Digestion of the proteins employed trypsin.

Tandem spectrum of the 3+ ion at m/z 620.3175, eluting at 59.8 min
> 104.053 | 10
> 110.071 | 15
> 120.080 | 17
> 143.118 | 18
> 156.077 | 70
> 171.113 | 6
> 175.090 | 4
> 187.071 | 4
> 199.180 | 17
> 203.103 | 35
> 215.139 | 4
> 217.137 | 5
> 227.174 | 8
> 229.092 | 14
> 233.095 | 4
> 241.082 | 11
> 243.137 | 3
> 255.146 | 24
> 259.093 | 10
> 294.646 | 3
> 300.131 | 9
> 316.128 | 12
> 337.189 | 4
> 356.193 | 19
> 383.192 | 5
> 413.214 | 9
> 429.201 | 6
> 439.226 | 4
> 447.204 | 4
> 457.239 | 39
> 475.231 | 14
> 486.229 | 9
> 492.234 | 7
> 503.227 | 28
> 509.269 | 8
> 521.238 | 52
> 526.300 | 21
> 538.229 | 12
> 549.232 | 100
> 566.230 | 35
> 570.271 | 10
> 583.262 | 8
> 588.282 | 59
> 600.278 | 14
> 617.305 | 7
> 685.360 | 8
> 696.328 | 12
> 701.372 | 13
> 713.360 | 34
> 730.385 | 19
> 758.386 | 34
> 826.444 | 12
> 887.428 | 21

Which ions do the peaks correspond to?
156.08 y(1) +H, 255.15 y(2) +V, 356.19 y(3) +T, 457.24 y(4) +T, 588.28 y(5) +M, 294.65 y(5)^2, 701.37 y(6) +L, 758.39 y(7) +G, 887.43 y(8) +E, 227.17 b(2) +II, 526.30 b(5) +NNA, 730.39 b(7) +FG, 439.23 y(4)-H2O, 570.27 y(5)-H2O, 509.27 b(5)-NH3, 713.36 b(7)-NH3, 826.44 b(8)-NH3, 199.18 a(2), 143.12 GI-CO internal, 171.11 GI internal, 187.07 EG internal, 203.10 TT internal, 229.09 NN internal, 233.10 MT internal, 241.08 EE-H2O internal, 259.09 EE internal, 300.13 NNA internal, 413.21 INNA internal, 429.20 GIEE internal, 104.05 immonium M, 110.07 immonium H, 120.08 immonium F

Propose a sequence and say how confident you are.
{"IINNAFGIEEGLMTTVH": "99%"}

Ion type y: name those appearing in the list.
y1, y2, y3, y4, y5, y6, y7 and y8.

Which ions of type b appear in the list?
b2, b5 and b7.

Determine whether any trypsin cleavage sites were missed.
None present.